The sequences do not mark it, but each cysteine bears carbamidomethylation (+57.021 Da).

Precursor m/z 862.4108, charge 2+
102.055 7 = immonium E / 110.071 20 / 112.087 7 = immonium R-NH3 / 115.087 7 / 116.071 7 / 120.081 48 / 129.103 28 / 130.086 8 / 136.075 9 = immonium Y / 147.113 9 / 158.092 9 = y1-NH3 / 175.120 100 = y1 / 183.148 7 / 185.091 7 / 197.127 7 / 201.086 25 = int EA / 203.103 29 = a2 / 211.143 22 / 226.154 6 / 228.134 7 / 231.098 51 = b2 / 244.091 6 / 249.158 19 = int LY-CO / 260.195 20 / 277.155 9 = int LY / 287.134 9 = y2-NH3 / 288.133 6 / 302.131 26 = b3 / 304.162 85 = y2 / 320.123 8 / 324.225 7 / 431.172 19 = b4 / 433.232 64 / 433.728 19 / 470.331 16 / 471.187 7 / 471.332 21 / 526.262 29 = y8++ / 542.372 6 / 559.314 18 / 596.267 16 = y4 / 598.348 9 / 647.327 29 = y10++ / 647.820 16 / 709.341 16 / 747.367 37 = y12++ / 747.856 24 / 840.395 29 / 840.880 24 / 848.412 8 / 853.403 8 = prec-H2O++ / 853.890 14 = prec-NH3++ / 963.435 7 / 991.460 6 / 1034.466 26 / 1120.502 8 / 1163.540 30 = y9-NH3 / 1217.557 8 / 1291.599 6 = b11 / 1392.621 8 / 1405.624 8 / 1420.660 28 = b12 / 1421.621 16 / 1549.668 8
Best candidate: TEAELEADRLYEER [very strong]
Formula: C72H114N20O29
Explained intensity: 50%
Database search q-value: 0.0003
From protein: Uncharacterized protein (NCU03904, F5HED5)
Measured neutral mass: 1722.807 Da

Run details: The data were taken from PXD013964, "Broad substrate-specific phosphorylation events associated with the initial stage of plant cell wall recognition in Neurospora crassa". Organism: Neurospora crassa. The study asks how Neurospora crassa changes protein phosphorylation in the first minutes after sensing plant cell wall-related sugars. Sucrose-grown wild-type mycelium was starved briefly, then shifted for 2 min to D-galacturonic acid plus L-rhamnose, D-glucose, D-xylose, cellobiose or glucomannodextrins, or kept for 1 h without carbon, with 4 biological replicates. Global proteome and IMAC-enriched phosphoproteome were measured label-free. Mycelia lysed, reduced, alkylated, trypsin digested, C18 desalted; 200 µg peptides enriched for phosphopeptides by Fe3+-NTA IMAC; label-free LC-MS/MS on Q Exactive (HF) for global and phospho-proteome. Sample conditions: strain: FGSC 2489; genotype: wild type; medium: Vogel's salts, pre-grown on 2% sucrose; treatment: cellobiose; dose: 0.5%; time: 2 minute. The digesting enzyme was trypsin.